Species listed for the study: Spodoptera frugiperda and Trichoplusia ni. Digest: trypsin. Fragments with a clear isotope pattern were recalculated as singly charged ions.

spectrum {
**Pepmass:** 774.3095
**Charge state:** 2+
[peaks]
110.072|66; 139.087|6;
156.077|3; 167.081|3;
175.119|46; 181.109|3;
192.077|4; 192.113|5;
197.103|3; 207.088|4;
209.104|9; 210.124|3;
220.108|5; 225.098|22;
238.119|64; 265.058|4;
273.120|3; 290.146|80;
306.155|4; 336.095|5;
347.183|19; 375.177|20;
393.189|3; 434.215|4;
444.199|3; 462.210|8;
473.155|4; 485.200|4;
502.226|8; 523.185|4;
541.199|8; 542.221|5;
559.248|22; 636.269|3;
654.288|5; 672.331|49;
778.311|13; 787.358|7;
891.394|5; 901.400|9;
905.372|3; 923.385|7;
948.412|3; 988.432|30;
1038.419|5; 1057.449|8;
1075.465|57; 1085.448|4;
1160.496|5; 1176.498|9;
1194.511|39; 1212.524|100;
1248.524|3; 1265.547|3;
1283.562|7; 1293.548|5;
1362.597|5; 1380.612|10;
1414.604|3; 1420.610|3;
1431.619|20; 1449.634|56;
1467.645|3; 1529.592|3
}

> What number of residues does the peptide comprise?
It contains 14 residues.

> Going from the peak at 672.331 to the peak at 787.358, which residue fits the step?
The distance between the peaks is 115.027, which fits the residue mass of aspartate (D), 115.027.

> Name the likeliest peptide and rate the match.
S[Phospho]PAHSSNDLGPDDR
Confidence: 0.99
Runners-up: none close

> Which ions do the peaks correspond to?
y11 1212.524, y2 290.146, imm H 110.072, b3-98 238.119, y10 1075.465, y6 672.331, y1 175.119, y11-18 1194.511, y9 988.432, HS internal 225.098, y5 559.248, b4-98 375.177, b8-98 778.311, y13 1380.612, AH internal 209.104, y8 901.400, y10-18 1057.449, b5-98 462.210, y4 502.226, y12 1283.562, y7 787.358, y13-18 1362.597, y5-17 542.221, b9-98 891.394, b12-98 1160.496, b3 336.095, y4-17 485.200, b2 265.058, b4 473.155, PAH internal 306.155, HS-18 internal 207.088, b10-98 948.412, PAHS internal 393.189, y12-18 1265.547, b2-98 167.081, y2-17 273.120, HS-28 internal 197.103, AH-28 internal 181.109

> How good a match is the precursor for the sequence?
Error -0.3 ppm vs. calculated m/z 774.3097.